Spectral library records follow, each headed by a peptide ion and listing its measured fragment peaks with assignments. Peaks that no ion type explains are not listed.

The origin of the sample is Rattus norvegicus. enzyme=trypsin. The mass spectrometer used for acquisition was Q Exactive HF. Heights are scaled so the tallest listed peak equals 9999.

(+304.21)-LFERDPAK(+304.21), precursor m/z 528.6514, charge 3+
120.081 : 2589 imm F
305.214 : 2399 cleaved tag
418.299 : 2361 b(1)
445.772 : 598 y(5)++
451.320 : 4803 y(1)
522.357 : 1417 y(2)
565.366 : 1613 b(2)
619.410 : 6402 y(3)
694.410 : 1279 b(3)
734.437 : 714 y(4)
850.510 : 848 b(4)
948.510 : 1892 b(5)-NH3
965.537 : 6252 b(5)
1583.940 : 9999 precursor
Reliability: near certain

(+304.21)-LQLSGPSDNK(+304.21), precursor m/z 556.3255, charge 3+
155.082 : 879 internal-GP
157.097 : 1047 internal-PS-CO
185.092 : 795 internal-PS
224.103 : 344 internal-SGP-H2O
242.114 : 501 internal-SGP
282.109 : 537 internal-PSD-H2O
300.119 : 891 internal-PSD
305.214 : 2203 cleaved tag
357.141 : 564 internal-GPSD
390.304 : 851 a(1)
414.162 : 252 internal-PSDN
418.299 : 4719 b(1)
423.736 : 335 y(5)-H2O++
451.320 : 3872 y(1)
452.247 : 308 y(6)-H2O++
518.362 : 669 a(2)
546.357 : 9999 b(2)
548.336 : 622 y(2)-NH3
565.363 : 3982 y(2)
631.446 : 1045 a(3)
659.441 : 4685 b(3)
663.363 : 519 y(3)-NH3
680.390 : 3662 y(3)
718.478 : 760 a(4)
728.463 : 1629 b(4)-H2O
746.473 : 4965 b(4)
749.412 : 867 y(4)-H2O
750.395 : 806 y(4)-NH3
767.421 : 4777 y(4)
775.500 : 259 a(5)
785.484 : 2234 b(5)-H2O
803.495 : 5395 b(5)
847.448 : 898 y(5)-NH3
864.474 : 4514 y(5)
904.471 : 401 y(6)-NH3
921.496 : 1691 y(6)
969.569 : 414 b(7)-H2O
1008.528 : 535 y(7)
Reliability: near certain